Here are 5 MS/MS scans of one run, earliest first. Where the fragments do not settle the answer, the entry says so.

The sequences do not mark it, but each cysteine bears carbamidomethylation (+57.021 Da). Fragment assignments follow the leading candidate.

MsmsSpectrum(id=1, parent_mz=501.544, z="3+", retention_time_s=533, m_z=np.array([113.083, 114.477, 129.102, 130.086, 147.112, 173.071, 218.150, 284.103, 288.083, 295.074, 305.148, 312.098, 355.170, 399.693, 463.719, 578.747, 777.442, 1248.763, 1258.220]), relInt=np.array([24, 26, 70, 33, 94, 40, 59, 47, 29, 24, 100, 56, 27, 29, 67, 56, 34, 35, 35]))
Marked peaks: none
Proposed peptide: not identified

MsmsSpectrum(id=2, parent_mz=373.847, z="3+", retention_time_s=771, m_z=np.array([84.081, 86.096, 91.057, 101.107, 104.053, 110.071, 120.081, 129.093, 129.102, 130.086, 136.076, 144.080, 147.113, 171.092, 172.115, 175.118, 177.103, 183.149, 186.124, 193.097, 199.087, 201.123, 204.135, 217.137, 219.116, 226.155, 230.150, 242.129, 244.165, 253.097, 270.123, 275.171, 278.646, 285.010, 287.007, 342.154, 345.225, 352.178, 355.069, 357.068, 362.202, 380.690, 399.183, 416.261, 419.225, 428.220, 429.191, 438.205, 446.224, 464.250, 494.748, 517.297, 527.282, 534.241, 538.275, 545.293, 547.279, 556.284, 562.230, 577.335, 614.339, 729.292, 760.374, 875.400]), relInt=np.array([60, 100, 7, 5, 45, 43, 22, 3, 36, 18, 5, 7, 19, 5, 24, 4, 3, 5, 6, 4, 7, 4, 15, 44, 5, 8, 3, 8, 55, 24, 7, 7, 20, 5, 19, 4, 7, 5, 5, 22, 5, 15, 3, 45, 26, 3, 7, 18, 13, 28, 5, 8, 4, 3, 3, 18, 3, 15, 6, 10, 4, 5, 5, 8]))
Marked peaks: none
Proposed peptide: none found
A peptide near this m/z would explain some peaks: M[Oxidation]VIGFHGSAGK (3+), giving y1+ (147.113), y2+ (204.135), y3+ (275.171), y4+ (362.202), y5+ (419.225), y6+ (556.284), y8+ (760.374)

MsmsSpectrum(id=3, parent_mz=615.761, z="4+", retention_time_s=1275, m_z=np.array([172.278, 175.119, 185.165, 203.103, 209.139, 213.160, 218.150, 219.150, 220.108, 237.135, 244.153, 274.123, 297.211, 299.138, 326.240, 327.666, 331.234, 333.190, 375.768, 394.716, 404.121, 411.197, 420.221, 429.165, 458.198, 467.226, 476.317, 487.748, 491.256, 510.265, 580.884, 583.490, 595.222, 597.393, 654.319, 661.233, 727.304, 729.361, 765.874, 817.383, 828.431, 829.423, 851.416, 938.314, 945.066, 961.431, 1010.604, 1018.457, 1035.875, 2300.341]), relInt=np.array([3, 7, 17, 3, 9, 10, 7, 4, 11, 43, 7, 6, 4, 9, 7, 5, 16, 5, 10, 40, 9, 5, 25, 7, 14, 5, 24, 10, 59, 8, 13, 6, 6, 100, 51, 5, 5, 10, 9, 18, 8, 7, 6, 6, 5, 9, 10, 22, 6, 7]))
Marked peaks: none
Proposed peptide: unknown

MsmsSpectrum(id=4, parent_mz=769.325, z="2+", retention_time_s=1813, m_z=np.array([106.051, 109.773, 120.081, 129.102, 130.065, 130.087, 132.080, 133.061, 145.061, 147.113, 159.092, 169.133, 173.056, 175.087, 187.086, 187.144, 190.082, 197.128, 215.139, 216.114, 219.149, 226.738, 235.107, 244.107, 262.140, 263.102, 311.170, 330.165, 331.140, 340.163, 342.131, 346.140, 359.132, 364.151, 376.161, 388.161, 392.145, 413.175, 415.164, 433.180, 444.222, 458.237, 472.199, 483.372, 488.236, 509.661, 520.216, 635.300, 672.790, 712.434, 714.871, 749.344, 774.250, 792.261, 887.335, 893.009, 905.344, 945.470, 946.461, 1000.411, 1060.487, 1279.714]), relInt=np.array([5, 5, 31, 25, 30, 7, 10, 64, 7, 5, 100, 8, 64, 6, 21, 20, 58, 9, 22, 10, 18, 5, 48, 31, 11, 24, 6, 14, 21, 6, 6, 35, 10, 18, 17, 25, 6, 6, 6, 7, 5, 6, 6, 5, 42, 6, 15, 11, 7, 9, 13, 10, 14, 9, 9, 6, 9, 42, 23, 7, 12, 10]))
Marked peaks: none
Proposed peptide: no reliable match
A peptide near this m/z would explain some peaks: DFTLDPVNFPEDK (2+), giving y1+ (147.113), y2+ (262.140), b2+ (263.102), b3+ (364.151), y4+ (488.236), y5+ (635.300), y6+ (749.344), y8+ (945.470)

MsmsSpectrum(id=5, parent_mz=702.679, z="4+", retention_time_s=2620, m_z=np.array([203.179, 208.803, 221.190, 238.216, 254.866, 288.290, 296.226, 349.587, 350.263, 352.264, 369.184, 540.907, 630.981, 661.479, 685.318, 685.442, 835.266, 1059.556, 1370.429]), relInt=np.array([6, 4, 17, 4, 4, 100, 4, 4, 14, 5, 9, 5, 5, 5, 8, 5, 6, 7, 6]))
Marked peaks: none
Proposed peptide: no peptide assigned

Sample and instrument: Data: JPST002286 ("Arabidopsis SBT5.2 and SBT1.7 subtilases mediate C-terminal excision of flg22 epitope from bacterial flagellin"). The sample: organism: Arabidopsis thaliana; strain: Columbia; material: native 2D gel piece of submerged culture medium; genotype: wild type; medium: B5 liquid medium with 1% sucrose; extract: in-gel Lys-C/trypsin digest. Digest: trypsin. Fragmentation: HCD; instrument: Q Exactive.